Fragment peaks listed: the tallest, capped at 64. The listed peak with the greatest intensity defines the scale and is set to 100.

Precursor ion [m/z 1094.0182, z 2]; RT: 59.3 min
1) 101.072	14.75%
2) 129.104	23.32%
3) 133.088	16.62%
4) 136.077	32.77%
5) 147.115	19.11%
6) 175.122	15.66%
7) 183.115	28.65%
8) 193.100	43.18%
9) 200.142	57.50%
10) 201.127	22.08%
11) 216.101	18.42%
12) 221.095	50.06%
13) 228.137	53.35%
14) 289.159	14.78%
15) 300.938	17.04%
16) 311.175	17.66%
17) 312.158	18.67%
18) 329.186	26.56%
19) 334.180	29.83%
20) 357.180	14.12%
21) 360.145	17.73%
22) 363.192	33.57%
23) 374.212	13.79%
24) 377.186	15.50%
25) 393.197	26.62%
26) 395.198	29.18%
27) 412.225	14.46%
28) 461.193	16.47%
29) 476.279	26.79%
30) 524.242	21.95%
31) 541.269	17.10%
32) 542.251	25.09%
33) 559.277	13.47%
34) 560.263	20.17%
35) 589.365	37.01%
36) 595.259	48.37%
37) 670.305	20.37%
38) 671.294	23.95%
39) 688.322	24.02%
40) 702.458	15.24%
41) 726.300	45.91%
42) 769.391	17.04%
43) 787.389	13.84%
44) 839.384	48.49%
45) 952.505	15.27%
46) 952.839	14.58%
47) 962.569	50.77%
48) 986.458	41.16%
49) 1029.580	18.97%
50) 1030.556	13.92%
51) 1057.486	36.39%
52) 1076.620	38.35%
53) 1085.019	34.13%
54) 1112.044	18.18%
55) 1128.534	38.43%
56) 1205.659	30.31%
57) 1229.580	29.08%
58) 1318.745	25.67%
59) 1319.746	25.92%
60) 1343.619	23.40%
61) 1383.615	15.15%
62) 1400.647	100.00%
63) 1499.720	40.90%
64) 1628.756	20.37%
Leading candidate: QVTTEEVGNTAAFLMSDMSR (0.99)
Modified residues: none
Error: +10.7 ppm
Intensity explained: 59%
Bond coverage: 15 of 19
Species: Carnobacterium maltaromaticum
Order taken from the database: Q1-V2, T4-E5, S16-D17, M18-S19
Fragment ions:
- 1400.647: y13
- 200.142: a2
- 228.137: b2
- 839.384: y7
- 595.259: y5
- 726.300: y6
- 986.458: y8
- 1499.720: y14
- 1128.534: y10
- 1057.486: y9
- 1085.019: p-H2O++
- 1229.580: y11
- 183.115: internal VT-H2O
- 393.197: y3
- 329.186: b3
- 542.251: b5-NH3
- 688.322: b6
- 671.294: b6-NH3
- 1343.619: y12
- 201.127: internal VT
- 670.305: b6-H2O
- 1628.756: y15
- 312.158: b3-NH3
- 216.101: internal NT
- 360.145: internal TEE
- 311.175: b3-H2O
- 541.269: b5-H2O
- 769.391: b7-H2O
- 461.193: internal TTEE
- 175.122: y1
- 1383.615: y13-NH3
- 101.072: a1
- 412.225: b4-H2O
- 787.389: b7
- 559.277: b5

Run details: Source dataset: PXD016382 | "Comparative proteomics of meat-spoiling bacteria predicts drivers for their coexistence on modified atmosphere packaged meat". Experimental condition: material: bacterial cells; medium: meat simulation medium; time: exponential growth phase. Digestion enzyme: trypsin. Note that the data were acquired on Q Exactive HF-X with HCD fragmentation.